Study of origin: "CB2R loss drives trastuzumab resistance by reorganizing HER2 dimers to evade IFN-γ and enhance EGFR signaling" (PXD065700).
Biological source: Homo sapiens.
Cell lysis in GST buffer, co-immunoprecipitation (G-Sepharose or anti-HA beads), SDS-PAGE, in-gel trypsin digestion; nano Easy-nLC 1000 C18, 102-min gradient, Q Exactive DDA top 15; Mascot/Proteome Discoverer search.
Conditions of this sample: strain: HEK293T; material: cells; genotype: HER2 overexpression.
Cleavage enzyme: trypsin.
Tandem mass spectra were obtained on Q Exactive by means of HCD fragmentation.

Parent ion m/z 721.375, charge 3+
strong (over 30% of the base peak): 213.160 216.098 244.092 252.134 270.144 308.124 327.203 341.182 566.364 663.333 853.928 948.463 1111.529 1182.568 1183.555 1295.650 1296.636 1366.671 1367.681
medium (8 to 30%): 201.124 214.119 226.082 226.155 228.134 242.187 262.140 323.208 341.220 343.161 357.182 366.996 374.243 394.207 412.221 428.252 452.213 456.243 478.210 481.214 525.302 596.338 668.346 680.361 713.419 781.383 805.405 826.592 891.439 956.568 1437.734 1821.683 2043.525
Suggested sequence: VINEPTAAALAYGLDK[Carbamidomethyl]SEDK [moderate]; VINEPTAAALAYGLDKSE[Carbamidomethyl]DK [very weak]
The fragments leave the site open.
From protein: Stress-70 protein, mitochondrial (HSPA9, P38646)
Annotation, assuming the first:
1111.53	y9
948.46	y8
1182.57	y10
213.16	b2
327.20	b3
853.93	y16^2
1295.65	y11
1367.68	y12 M+1
341.18	PTAA internal
244.09	NE internal
1366.67	y12
663.33	y5
216.10	NE-CO internal
270.14	PTA internal
252.13	PTA-H2O internal
1437.73	y13
805.41	y15^2
412.22	PTAAA internal
478.21	y4
525.30	PTAAAL internal
226.08	NE-H2O internal
228.13	IN internal
456.24	b4
891.44	y7
262.14	y2
428.25	a4
214.12	AAA internal